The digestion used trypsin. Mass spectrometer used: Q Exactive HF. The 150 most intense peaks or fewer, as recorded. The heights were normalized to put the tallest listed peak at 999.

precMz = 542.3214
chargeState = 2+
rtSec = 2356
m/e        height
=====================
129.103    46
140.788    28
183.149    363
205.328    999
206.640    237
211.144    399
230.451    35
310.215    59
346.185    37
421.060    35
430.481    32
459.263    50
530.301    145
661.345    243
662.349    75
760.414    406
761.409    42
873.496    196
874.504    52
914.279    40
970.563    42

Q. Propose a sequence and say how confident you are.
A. LPIVMAIGNR
Match confidence: confident, 99%

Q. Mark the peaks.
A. y7 760.41, b2 211.14, a2 183.15, y6 661.35, y8 873.50, y5 530.30, y6 13C 662.35, y8 13C 874.50, y4 459.26, y9 970.56, y3 346.19

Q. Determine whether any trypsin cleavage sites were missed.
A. Missed sites: 0.

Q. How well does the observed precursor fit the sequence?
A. Compared with the calculated m/z (542.3208), the error amounts to +1.1 ppm.

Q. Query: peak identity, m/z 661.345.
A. Peak m/z 661.345 -> y6: the last 6 residues (MAIGNR), charge 1+.

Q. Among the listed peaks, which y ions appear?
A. y3, y4, y5, y6, y7, y8 and y9.